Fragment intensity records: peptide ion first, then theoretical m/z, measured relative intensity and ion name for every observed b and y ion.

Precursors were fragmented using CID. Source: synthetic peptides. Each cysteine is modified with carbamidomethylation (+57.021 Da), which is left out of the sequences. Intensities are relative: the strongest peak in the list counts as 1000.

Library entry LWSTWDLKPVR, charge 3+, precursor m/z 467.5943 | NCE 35
mz 300.171 intens 240 <b2>
mz 306.713 intens 110 <y5^2>
mz 371.240 intens 40 <y3>
mz 387.203 intens 20 <b3>
mz 457.266 intens 20 <y7^2>
mz 507.790 intens 40 <y8^2>
mz 551.306 intens 1000 <y9^2>
mz 612.419 intens 10 <y5>
mz 644.346 intens 240 <y10^2>
mz 789.357 intens 20 <b6>

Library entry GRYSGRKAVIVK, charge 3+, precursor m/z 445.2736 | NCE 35
mz 147.113 intens 50 <y1>
mz 246.181 intens 30 <y2>
mz 339.178 intens 40 <b6^2>
mz 359.265 intens 10 <y3>
mz 403.225 intens 20 <b7^2>
mz 407.287 intens 10 <y7^2>
mz 435.798 intens 20 <y8^2>
mz 438.744 intens 70 <b8^2>
mz 488.278 intens 50 <b9^2>
mz 529.371 intens 10 <y5>
mz 544.820 intens 250 <b10^2>
mz 560.846 intens 30 <y10^2>
mz 594.354 intens 1000 <b11^2>
mz 657.466 intens 10 <y6>

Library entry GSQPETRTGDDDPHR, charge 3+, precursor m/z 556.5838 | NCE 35
mz 205.119 intens 10 <y3^2>
mz 273.119 intens 30 <b3>
mz 409.231 intens 70 <y3>
mz 499.215 intens 20 <b5>
mz 515.233 intens 20 <b10^2>
mz 524.258 intens 50 <y4>
mz 534.745 intens 60 <y9^2>
mz 585.268 intens 40 <y10^2>
mz 600.262 intens 30 <b6>
mz 630.260 intens 40 <b12^2>
mz 639.284 intens 20 <y5>
mz 649.790 intens 30 <y11^2>
mz 698.316 intens 1000 <y12^2>
mz 747.316 intens 20 <b14^2>
mz 754.311 intens 40 <y6>
mz 762.345 intens 60 <y13^2>

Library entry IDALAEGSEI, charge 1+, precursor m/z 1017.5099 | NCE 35
mz 484.277 intens 30 <b5>
mz 534.241 intens 140 <y5>
mz 605.278 intens 170 <y6>
mz 613.319 intens 170 <b6>
mz 670.341 intens 80 <b7>
mz 718.362 intens 60 <y7>
mz 757.373 intens 190 <b8>
mz 789.399 intens 90 <y8>
mz 886.415 intens 1000 <b9>
mz 904.426 intens 20 <y9>

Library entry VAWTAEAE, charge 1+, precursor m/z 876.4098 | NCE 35
mz 357.192 intens 20 <b3>
mz 419.177 intens 20 <y4>
mz 458.240 intens 60 <b4>
mz 520.225 intens 120 <y5>
mz 529.277 intens 160 <b5>
mz 658.320 intens 540 <b6>
mz 706.304 intens 190 <y6>
mz 729.357 intens 1000 <b7>

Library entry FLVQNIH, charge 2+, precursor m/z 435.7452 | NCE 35
mz 156.077 intens 20 <y1>
mz 261.160 intens 470 <b2>
mz 269.161 intens 20 <y2>
mz 305.669 intens 90 <y5^2>
mz 360.228 intens 90 <b3>
mz 362.211 intens 20 <y6^2>
mz 383.204 intens 90 <y3>
mz 488.287 intens 20 <b4>
mz 511.262 intens 210 <y4>
mz 610.331 intens 1000 <y5>
mz 715.414 intens 10 <b6>
mz 723.415 intens 40 <y6>

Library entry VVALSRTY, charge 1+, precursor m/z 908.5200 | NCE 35
mz 270.181 intens 110 <b3>
mz 283.129 intens 40 <y2>
mz 383.265 intens 90 <b4>
mz 439.230 intens 70 <y3>
mz 470.297 intens 70 <b5>
mz 526.262 intens 80 <y4>
mz 626.398 intens 1000 <b6>
mz 639.346 intens 110 <y5>
mz 710.383 intens 290 <y6>
mz 727.446 intens 500 <b7>
mz 809.452 intens 30 <y7>

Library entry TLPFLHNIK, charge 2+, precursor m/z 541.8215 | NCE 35
mz 215.139 intens 40 <b2>
mz 434.756 intens 1000 <y7^2>
mz 459.260 intens 10 <b4>
mz 511.299 intens 20 <y4>
mz 572.344 intens 20 <b5>
mz 624.383 intens 20 <y5>
mz 771.451 intens 10 <y6>
mz 868.504 intens 210 <y7>

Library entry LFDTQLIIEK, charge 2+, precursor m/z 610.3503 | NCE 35
mz 261.160 intens 230 <b2>
mz 276.155 intens 80 <y2>
mz 376.187 intens 110 <b3>
mz 389.239 intens 360 <y3>
mz 477.234 intens 80 <b4>
mz 502.324 intens 220 <y4>
mz 553.808 intens 180 <y9^2>
mz 615.408 intens 110 <y5>
mz 718.377 intens 130 <b6>
mz 743.466 intens 120 <y6>
mz 831.461 intens 190 <b7>
mz 844.514 intens 200 <y7>
mz 944.545 intens 80 <b8>
mz 959.541 intens 1000 <y8>
mz 1073.588 intens 70 <b9>
mz 1106.609 intens 70 <y9>